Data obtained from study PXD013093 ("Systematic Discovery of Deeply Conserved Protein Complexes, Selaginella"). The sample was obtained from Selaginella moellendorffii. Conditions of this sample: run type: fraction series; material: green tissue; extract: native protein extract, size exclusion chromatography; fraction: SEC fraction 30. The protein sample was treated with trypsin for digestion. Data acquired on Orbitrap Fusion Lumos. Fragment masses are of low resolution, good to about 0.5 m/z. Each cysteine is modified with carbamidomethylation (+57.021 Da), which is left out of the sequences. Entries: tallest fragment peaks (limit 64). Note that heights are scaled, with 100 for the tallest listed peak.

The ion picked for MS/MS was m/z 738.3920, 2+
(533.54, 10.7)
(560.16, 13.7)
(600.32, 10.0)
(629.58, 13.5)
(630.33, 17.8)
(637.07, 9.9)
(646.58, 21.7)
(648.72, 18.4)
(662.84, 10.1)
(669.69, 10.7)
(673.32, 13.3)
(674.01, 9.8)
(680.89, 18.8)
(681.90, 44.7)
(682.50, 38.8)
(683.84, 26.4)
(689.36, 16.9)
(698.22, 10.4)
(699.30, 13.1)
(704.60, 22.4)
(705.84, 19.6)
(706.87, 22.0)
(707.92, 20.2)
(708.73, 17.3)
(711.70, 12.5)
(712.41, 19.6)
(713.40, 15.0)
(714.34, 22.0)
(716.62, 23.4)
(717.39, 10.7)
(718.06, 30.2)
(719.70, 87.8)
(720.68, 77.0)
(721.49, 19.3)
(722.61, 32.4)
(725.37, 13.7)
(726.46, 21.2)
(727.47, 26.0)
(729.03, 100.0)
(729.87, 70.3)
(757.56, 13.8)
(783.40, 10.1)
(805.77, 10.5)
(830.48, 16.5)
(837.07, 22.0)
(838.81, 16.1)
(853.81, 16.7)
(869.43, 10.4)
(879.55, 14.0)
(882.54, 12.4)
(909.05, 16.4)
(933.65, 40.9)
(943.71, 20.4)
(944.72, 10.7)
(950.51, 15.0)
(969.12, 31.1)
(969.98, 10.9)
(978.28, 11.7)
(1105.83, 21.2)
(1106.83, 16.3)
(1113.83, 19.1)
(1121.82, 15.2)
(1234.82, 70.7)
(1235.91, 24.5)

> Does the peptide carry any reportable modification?
No, there is none to report.

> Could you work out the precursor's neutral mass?
Computed: 1474.769 Da. Method: (m/z − 1.00728) × 2.

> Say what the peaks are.
y5 at 533.54 | y6 at 719.70 | y8 at 933.65 | y10 at 1105.83 | y11 at 1234.82 | y12++ at 681.90 | b7 at 757.56 | b8 at 943.71 | b10 at 1113.83 | parent-H2O++ at 729.03 | b8 isotope at 944.72 | y10 isotope at 1106.83 | y11 isotope at 1235.91

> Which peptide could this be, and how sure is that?
IKEGDTLWGLSEK (prob. 0.99)

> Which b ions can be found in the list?
b7, b8 and b10.

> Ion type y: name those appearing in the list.
y5, y6, y8, y10, y11 and y12.

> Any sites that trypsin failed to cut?
The chain stayed uncut after K2, which makes 1.